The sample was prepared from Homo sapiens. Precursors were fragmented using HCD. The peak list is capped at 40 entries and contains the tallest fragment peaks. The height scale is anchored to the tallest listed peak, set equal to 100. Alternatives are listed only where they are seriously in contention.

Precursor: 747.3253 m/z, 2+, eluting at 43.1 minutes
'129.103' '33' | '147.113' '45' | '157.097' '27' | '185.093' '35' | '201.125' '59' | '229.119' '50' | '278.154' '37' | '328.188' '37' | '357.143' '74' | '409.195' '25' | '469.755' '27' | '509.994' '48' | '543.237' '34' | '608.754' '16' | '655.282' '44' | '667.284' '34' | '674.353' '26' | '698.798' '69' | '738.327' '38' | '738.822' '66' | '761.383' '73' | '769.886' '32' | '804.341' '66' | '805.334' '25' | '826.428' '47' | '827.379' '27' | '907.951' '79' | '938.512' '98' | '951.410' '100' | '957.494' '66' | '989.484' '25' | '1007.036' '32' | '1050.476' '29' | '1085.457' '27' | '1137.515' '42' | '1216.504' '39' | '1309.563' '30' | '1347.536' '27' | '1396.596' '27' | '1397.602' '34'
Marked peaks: 147.11 [y(1)], 278.15 [y(2)], 409.20 [y(3)], 667.28 [y(5)], 804.34 [y(6)], 951.41 [y(7)], 1050.48 [y(8)], 1137.52 [y(9)], 1309.56 [y(11)], 655.28 [y(11)++], 1396.60 [y(12)], 698.80 [y(12)++], 185.09 [b(2)], 357.14 [b(4)], 543.24 [b(6)], 827.38 [b(8)], 1085.46 [b(10)], 1216.50 [b(11)], 608.75 [b(11)++], 1347.54 [b(12)], 129.10 [y(1)-H2O], 157.10 [a(2)], 738.33 [parent-H2O++], 738.82 [parent-NH3++], 1397.60 [y(12) isotope]
Top candidate: PSGDSVFHEEMMK [99%]
PTMs: none
Precursor mass error: +2.3 ppm
Intensity explained: 59%
Backbone bonds with an ion: 10 of 12
Protein's organism: Homo sapiens
Precursor neutral mass: 1492.636 Da